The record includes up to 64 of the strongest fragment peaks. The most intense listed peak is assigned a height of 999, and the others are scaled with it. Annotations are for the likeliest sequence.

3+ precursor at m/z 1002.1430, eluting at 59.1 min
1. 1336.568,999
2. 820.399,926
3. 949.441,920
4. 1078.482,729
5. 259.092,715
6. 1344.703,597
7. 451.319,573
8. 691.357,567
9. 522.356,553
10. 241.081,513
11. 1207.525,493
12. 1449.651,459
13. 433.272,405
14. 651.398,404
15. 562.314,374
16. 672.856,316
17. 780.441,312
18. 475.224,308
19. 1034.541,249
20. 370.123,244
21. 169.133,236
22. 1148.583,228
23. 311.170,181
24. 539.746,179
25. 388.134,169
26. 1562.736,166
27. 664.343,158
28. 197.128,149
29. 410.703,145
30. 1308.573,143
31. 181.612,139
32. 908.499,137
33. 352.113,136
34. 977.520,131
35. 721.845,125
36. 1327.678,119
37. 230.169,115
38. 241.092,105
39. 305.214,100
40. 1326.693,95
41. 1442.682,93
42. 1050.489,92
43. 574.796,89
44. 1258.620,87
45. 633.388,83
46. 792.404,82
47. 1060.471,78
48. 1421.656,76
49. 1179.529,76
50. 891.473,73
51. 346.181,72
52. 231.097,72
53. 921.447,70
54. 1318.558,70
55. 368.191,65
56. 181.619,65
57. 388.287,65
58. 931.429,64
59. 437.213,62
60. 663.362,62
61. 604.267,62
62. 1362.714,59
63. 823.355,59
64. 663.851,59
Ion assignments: 169.133 (internal-PV-CO), 197.128 (internal-PV), 231.097 (internal-EE-CO), 241.081 (internal-EE-H2O), 259.092 (internal-EE), 305.214 (tag ion), 311.170 (internal-PVN), 368.191 (internal-PVNG), 370.123 (internal-EEE-H2O), 388.134 (internal-EEE), 433.272 (b1), 451.319 (y1), 522.356 (y2), 562.314 (b2), 574.796 (y8-H3PO4++), 633.388 (y3-H2O), 651.398 (y3), 663.362 (a3), 672.856 (y10-H3PO4++), 691.357 (b3), 721.845 (y10++), 780.441 (y4), 792.404 (a4), 820.399 (b4), 891.473 (y5-NH3), 908.499 (y5), 921.447 (a5), 931.429 (b5-H2O), 949.441 (b5), 977.520 (y6-H3PO4), 1034.541 (y7-H3PO4), 1050.489 (a6), 1060.471 (b6-H2O), 1078.482 (b6), 1148.583 (y8-H3PO4), 1179.529 (a7), 1207.525 (b7), 1308.573 (a8), 1318.558 (b8-H2O), 1336.568 (b8), 1344.703 (y10-H3PO4), 1421.656 (a9), 1442.682 (y10), 1449.651 (b9), 1562.736 (b10)
Suggested sequence: [TMTpro]-QEEEEEEELLPVNGS[Phospho]QEEAK[TMTpro] - 99%
PTMs: a TMTpro tag on the N-terminus, phosphorylation on S15 and a TMTpro tag on K20
Monoisotopic mass: 3003.4095 Da
Matched intensity: 86%
Bonds covered: 15 of 19
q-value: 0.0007
From protein: Podocalyxin-like protein 2 (PODXL2, Q9NZ53)
Position in protein: 181-200
Order not fixed by the main ion series: P11-S15

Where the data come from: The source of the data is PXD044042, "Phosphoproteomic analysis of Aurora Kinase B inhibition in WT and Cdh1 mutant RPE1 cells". Material from Homo sapiens was analysed. Proteins were digested with trypsin. Setup: Orbitrap Eclipse, HCD.